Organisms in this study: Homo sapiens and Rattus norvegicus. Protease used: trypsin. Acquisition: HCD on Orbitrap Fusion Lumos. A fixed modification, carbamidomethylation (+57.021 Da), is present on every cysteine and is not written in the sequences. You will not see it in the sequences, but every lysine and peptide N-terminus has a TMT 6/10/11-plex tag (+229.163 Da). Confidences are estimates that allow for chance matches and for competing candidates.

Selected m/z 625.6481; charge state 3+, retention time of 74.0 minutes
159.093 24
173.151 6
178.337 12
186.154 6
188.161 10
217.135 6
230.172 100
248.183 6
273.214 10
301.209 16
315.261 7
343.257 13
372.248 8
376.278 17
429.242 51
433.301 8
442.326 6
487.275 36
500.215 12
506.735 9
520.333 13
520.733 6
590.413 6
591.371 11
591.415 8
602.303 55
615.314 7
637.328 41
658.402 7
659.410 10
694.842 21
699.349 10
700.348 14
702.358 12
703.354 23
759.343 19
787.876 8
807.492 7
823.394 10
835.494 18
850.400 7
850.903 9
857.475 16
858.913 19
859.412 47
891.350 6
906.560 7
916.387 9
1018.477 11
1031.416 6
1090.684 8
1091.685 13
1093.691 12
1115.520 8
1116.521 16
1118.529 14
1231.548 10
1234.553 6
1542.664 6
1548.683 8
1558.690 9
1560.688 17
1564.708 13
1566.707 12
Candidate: no peptide assigned
Precursor neutral mass: 1873.922 Da